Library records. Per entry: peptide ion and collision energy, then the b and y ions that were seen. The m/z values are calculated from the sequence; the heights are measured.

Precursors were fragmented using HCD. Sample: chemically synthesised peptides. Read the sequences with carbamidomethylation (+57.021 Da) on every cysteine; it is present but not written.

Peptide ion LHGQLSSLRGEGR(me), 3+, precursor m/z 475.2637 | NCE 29
189.135   10 = y1
246.156   30 = y2
251.150   180 = b2
308.172   10 = b3
432.220   20 = y4
438.238   60 = y8++
494.780   40 = y9++
558.810   70 = y10++
587.320   1000 = y11++
588.321   40 = y5
655.850   60 = y12++

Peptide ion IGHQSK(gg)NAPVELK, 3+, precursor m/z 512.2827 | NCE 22
147.113   70 = y1
171.113   30 = b2
260.197   200 = y2
293.184   110 = y5++
308.172   50 = b3
328.703   30 = y6++
383.204   230 = b6++
389.239   30 = y3
436.230   70 = b4
440.225   210 = b7++
475.744   840 = b8++
488.308   30 = y4
523.262   50 = b5
524.270   30 = b9++
550.309   40 = y9++
573.804   30 = b10++
585.361   1000 = y5
614.338   30 = y10++
638.326   280 = b11++
656.398   230 = y6
682.868   60 = y11++
694.868   100 = b12++
711.378   290 = y12++
765.400   50 = b6
770.441   240 = y7
879.443   20 = b7
950.480   60 = b8

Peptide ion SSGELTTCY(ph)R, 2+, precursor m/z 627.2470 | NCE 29
175.071   50 = b2
175.119   40 = y1
361.135   240 = b4
418.149   50 = y2
447.183   50 = y6++
474.219   40 = b5
578.179   220 = y3
679.227   580 = y4
780.275   1000 = y5
893.359   560 = y6
1079.423   50 = y8

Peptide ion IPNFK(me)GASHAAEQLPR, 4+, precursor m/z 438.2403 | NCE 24
272.172   20 = y2
385.256   10 = y3
413.216   40 = b12+++
513.314   20 = y4
513.939   40 = y14+++
540.283   40 = y10++
546.290   1000 = y15+++
642.357   30 = y5
683.349   20 = b13++
713.394   50 = y6
784.431   30 = y7

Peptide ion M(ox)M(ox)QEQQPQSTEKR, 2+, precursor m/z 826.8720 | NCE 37
175.119   130 = y1
295.078   150 = b2
303.214   170 = y2
423.137   100 = b3
533.304   80 = y4
552.179   120 = b4
620.336   110 = y5
680.238   60 = b5
748.395   60 = y6
845.448   1000 = y7
973.506   200 = y8
1101.565   260 = y9
1230.607   200 = y10
1358.666   130 = y11

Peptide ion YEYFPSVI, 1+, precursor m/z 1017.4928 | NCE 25
231.170   60 = y2
293.113   210 = b2
318.202   30 = y3
415.255   1000 = y4
456.177   370 = b3
562.324   180 = y5
603.245   110 = b4
700.298   30 = b5
725.387   30 = y6
787.330   30 = b6
886.398   100 = b7

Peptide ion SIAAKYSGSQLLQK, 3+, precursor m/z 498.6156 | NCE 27
147.113   30 = y1
201.123   160 = b2
272.160   20 = b3
275.171   40 = y2
388.255   40 = y3
501.340   40 = y4
576.325   150 = y10++
611.843   100 = y11++
629.398   20 = y5
647.362   1000 = y12++
703.904   10 = y13++
716.430   20 = y6
773.452   50 = y7
860.484   140 = y8
1023.547   160 = y9

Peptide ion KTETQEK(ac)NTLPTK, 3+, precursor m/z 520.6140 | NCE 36
147.113   170 = y1
230.150   70 = b2
248.160   170 = y2
345.213   1000 = y3
359.193   50 = b3
422.250   10 = y7++
458.297   140 = y4
460.240   50 = b4
551.772   30 = b9++
559.345   120 = y5
588.299   70 = b5
673.388   240 = y6
716.370   80 = y12++
717.341   160 = b6
843.493   60 = y7
887.447   40 = b7
972.536   20 = y8
1001.490   20 = b8
1102.537   20 = b9

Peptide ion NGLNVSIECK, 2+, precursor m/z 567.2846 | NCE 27
147.113   50 = y1
172.072   380 = b2
285.156   550 = b3
307.143   220 = y2
399.199   140 = b4
425.210   20 = y7++
436.186   160 = y3
481.752   20 = y8++
498.267   100 = b5
549.270   170 = y4
636.302   840 = y5
735.371   350 = y6
849.413   1000 = y7
962.498   120 = y8
1019.519   60 = y9

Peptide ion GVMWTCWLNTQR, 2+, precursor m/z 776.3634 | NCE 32
157.097   90 = b2
175.119   240 = y1
288.138   200 = b3
303.178   100 = y2
404.225   100 = y3
474.217   70 = b4
518.268   300 = y4
631.352   280 = y5
817.432   330 = y6
977.462   630 = y7
1078.510   1000 = y8
1264.589   370 = y9
1395.630   90 = y10